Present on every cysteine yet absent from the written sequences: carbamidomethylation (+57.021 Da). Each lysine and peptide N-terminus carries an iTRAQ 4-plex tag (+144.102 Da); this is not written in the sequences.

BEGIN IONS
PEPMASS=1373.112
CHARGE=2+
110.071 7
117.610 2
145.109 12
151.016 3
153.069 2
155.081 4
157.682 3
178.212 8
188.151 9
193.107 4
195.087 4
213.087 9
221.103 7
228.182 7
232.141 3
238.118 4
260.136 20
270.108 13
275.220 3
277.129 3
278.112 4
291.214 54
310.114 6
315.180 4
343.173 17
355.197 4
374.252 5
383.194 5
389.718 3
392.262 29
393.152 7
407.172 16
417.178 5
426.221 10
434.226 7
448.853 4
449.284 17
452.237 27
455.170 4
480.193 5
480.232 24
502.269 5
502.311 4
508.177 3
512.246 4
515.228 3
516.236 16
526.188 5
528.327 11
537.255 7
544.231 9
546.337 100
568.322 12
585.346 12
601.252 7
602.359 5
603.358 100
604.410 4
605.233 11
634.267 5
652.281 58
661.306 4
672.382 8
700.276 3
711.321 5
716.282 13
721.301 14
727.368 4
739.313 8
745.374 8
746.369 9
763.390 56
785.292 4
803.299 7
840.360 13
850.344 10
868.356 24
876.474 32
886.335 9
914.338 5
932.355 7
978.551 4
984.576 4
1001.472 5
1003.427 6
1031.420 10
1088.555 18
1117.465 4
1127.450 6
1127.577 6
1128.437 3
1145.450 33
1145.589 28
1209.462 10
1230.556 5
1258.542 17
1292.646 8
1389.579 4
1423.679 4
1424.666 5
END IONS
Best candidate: DM(ox)HGDSEYNIMFGPDICGPGTK
Conf.: very strong
Alternatives: none found
Bonds covered: 17 of 21; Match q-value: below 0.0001; Species: Mus musculus; Measured neutral mass: 2744.209 Da
What each peak is: H immonium at 110.07; cleaved tag at 145.11; internal-GP at 155.08; internal-HG at 195.09; internal-PD at 213.09; a1 at 232.14; b1 at 260.14; internal-GPD at 270.11; internal-YN at 278.11; y1 at 291.21; internal-HGD at 310.11; b2-CH4SO at 343.17; y2-H2O at 374.25; internal-GPDI at 383.19; y2 at 392.26; b2 at 407.17; internal-FGPD at 417.18; y3 at 449.28; b3-CH4SO at 480.23; a3 at 516.24; y4-H2O at 528.33; b4-CH4SO at 537.26; b3 at 544.23; y4 at 546.34; y5-H2O at 585.35; b4 at 601.25; y5 at 603.36; b5-CH4SO at 652.28; b5 at 716.28; b6-CH4SO at 739.31; y6-H2O at 745.37; y6-NH3 at 746.37; y6 at 763.39; b7-CH4SO at 868.36; y7 at 876.47; b7-H2O at 914.34; b7 at 932.36; b8-CH4SO at 1031.42; y9 at 1088.56; b9 at 1209.46; b10-CH4SO at 1258.54; y11 at 1292.65; b11-CH4SO at 1389.58; y12 at 1423.68

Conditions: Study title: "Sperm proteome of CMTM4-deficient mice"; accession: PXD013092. The biological material was derived from Mus musculus. Experimental condition: material: sperm; itraq mix: Cmtm4 knockout and wild type. Enzymatic digestion was performed using trypsin. Spectrometer: Q Exactive.